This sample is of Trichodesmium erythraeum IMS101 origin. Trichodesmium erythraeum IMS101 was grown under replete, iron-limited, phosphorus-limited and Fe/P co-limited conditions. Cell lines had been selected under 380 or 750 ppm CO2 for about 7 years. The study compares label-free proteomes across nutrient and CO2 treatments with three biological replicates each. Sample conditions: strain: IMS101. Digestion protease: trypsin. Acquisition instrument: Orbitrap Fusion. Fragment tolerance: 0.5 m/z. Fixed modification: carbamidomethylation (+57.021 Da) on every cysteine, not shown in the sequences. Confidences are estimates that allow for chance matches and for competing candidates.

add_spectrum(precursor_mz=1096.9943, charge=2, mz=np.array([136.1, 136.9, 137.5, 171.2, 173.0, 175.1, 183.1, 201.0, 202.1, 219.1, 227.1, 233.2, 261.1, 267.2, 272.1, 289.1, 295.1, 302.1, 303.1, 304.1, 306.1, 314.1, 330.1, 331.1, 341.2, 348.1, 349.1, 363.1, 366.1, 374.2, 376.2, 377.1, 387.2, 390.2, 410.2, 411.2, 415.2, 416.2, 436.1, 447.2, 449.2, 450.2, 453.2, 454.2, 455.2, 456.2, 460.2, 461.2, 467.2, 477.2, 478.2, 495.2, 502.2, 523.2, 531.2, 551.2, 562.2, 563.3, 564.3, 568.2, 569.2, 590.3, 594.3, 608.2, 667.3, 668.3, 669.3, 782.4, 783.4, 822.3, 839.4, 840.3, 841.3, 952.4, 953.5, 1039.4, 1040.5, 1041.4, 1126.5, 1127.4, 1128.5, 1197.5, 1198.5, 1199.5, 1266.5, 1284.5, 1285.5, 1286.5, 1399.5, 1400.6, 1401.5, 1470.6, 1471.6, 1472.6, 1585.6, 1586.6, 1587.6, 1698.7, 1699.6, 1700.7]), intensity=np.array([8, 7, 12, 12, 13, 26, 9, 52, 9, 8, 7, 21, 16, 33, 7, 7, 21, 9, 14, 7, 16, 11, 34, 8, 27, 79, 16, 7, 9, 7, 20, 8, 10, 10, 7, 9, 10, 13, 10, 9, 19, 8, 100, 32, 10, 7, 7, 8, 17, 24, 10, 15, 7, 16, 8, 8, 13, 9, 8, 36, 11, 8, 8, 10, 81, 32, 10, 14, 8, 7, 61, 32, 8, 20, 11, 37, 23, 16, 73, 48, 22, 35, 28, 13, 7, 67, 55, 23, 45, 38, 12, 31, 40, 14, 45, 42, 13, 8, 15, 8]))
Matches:
1) EAFFLDADSASSLGDVDFMR (confident)
Mods: none; Molecular formula: C96H141N23O34S; Theoretical neutral mass: 2191.9732 Da; Mass error: +0.4 ppm; Bond coverage: 18 of 19; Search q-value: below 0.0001; Source protein: Uncharacterized protein (Tery_4773, Q10VJ8); Protein's organism: Trichodesmium erythraeum; Measured neutral mass: 2191.974 Da; Stretches of unproven order: E1-A2
Fragment matches: 173.0 [a2], 175.1 [y1], 183.1 [b2-H2O], 201.0 [b2], 289.1 [y2-NH3], 306.1 [y2], 330.1 [b3-H2O], 348.1 [b3], 436.1 [y3-NH3], 453.2 [y3], 454.2 [y3+i], 467.2 [a4], 477.2 [b4-H2O], 478.2 [b4-H2O+i], 495.2 [b4], 551.2 [y4-NH3], 568.2 [y4], 569.2 [y4+i], 590.3 [b5-H2O], 608.2 [b5], 667.3 [y5], 668.3 [y5+i], 782.4 [y6], 783.4 [y6+i], 822.3 [y7-NH3], 839.4 [y7], 840.3 [y7+i], 952.4 [y8], 953.5 [y8+i], 1039.4 [y9], 1040.5 [y9+i], 1126.5 [y10], 1127.4 [y10+i], 1197.5 [y11], 1198.5 [y11+i], 1266.5 [y12-H2O], 1284.5 [y12], 1285.5 [y12+i], 1399.5 [y13], 1400.6 [y13+i], 1470.6 [y14], 1585.6 [y15], 1586.6 [y15+i], 1698.7 [y16]